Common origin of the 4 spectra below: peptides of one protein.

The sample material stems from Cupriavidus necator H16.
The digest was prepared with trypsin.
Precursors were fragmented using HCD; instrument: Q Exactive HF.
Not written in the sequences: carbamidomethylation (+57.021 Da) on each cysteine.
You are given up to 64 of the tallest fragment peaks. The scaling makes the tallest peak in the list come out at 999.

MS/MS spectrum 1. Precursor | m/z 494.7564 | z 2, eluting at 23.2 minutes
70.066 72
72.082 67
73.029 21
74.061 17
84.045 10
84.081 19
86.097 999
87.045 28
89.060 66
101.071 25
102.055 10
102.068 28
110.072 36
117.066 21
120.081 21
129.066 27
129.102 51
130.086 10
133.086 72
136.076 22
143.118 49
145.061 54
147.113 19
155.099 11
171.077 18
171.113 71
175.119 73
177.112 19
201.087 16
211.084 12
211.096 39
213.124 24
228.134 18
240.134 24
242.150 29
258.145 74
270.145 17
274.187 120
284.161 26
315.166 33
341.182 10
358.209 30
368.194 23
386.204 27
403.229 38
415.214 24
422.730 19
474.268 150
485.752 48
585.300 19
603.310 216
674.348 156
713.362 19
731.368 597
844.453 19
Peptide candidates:
* SGLGAEAEVR (confidence 99%)
Peaks accounted for:
y1 175.12
y2 274.19
y3 403.23
y4 474.27
y5 603.31
y6 674.35
y7 731.37
y8 844.45
y8++ 422.73
b2 145.06
b3 258.15
b4 315.17
b5 386.20
y5-H2O 585.30
y7-H2O 713.36
b3-H2O 240.13
b5-H2O 368.19
a2 117.07
a5 358.21
p-H2O++ 485.75
internal GA-CO 101.07
internal GA 129.07
internal GL-CO 143.12
internal GL 171.11
internal AE 201.09
internal GLG 228.13
internal LGA 242.15
immonium V 72.08
immonium E-H2O 84.05
immonium L/I 86.10
immonium E 102.06

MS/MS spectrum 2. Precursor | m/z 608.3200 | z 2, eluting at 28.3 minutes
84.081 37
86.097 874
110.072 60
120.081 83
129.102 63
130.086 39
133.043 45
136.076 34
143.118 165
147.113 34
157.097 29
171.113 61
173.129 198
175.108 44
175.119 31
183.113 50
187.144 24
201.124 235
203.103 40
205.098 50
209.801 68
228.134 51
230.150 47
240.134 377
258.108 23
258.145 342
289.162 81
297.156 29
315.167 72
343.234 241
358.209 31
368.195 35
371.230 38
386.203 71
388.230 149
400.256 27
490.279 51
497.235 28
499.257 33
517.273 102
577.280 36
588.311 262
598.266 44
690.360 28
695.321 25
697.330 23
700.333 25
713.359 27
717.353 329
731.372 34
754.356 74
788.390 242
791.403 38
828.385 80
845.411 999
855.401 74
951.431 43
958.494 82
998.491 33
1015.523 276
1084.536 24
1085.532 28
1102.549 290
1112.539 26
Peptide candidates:
* ISGLGAEAEVRN (confidence 99%)
Peaks accounted for:
y2 289.16
y3 388.23
y4 517.27
y5 588.31
y6 717.35
y7 788.39
y8 845.41
y9 958.49
y10 1015.52
y11 1102.55
b2 201.12
b3 258.15
b4 371.23
y6-NH3 700.33
y8-NH3 828.39
y10-NH3 998.49
y11-H2O 1084.54
y11-NH3 1085.53
b2-H2O 183.11
b3-H2O 240.13
a2 173.13
a3 230.15
a4 343.23
internal GL-CO 143.12
internal GL 171.11
internal GLG 228.13
internal GAE 258.11
internal SGLG 315.17
immonium L/I 86.10

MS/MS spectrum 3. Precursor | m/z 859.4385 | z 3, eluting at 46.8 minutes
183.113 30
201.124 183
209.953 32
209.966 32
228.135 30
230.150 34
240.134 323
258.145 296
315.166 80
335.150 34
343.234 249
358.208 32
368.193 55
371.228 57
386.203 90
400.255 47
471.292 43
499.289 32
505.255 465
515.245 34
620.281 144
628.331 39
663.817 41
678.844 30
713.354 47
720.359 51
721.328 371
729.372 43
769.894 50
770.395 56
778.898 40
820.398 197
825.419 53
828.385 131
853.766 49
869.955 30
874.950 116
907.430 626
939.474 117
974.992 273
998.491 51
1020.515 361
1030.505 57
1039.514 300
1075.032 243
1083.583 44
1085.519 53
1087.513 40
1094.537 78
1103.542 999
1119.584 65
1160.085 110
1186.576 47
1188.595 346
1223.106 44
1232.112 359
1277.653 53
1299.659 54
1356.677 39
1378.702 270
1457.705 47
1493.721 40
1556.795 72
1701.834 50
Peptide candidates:
* ISGLGAEAEVRN(+0.98)TGTVISVTDGICR (confidence 98%)
Peaks accounted for:
y2 335.15
y4 505.26
y5 620.28
y6 721.33
y7 820.40
y8 907.43
y9 1020.52
y10 1119.58
y12 1277.65
y13 1378.70
y14 1493.72
y15++ 825.42
y16++ 874.95
y17++ 939.47
y18++ 974.99
y19++ 1039.51
y20++ 1075.03
y21++ 1103.54
y22++ 1160.09
y23++ 1188.60
y24++ 1232.11
b2 201.12
b3 258.15
b4 371.23
b6 499.29
b7 628.33
b11 1083.58
b13 1299.66
b14 1356.68
b14++ 678.84
b15++ 729.37
b16 1556.80
b16++ 778.90
y19-H2O++ 1030.51
y21-H2O++ 1094.54
y24-H2O++ 1223.11
b2-H2O 183.11
b3-H2O 240.13
b15-H2O++ 720.36
b16-H2O++ 769.89
b18-H2O++ 869.96
a3 230.15
a4 343.23
a6 471.29
p-NH3+++ 853.77
internal GLG 228.14
internal SGLG 315.17
b16-H2O++ 13C 770.40

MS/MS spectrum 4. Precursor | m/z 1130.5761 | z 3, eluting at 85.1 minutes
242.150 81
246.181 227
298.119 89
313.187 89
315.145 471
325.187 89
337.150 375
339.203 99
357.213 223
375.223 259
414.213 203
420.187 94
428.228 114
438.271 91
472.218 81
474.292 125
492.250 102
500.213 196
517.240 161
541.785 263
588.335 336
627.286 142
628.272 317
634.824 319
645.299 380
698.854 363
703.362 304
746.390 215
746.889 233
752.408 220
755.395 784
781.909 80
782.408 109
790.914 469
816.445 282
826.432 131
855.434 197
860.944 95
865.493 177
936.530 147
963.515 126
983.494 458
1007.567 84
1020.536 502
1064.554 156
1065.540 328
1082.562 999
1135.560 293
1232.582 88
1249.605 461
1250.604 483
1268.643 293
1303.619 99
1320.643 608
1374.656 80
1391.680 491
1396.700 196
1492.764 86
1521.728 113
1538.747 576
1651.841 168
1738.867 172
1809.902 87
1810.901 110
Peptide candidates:
* QPQYQPLQVWQLAASLFAANN(+0.98)GFLDNVEVK (confidence 99%)
Peaks accounted for:
y2 246.18
y3 375.22
y4 474.29
y5 588.34
y6 703.36
y7 816.45
y8 963.52
y9 1020.54
y10 1135.56
y11 1249.61
y12 1320.64
y13 1391.68
y14 1538.75
y17 1809.90
b4 517.24
b5 645.30
b7 855.43
b8 983.49
b9 1082.56
b10 1268.64
b11 1396.70
y3-H2O 357.21
y11-NH3 1232.58
y12-NH3 1303.62
y13-NH3 1374.66
y14-NH3 1521.73
b3-NH3 337.15
b4-NH3 500.21
b5-H2O 627.29
b5-NH3 628.27
b9-H2O 1064.55
b9-NH3 1065.54
b12-NH3 1492.76
internal LQ 242.15
internal QLA 313.19
internal WQ 315.15
internal QPL 339.20
internal QVW 414.21
internal QYQ 420.19
internal WQL 428.23
internal PLQV 438.27
internal PLQVWQ 752.41
y11 13C 1250.60
y17 13C 1810.90

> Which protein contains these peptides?
ATP synthase subunit alpha (atpA, Q0K5M5).

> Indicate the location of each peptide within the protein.
ISGLGAEAEVRN (16-27), ISGLGAEAEVRNTGTVISVTDGICR (16-40), SGLGAEAEVR (17-26), QPQYQPLQVWQLAASLFAANNGFLDNVEVK (433-462).

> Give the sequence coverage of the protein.
Sequence coverage is 11% (55 of 513 residues).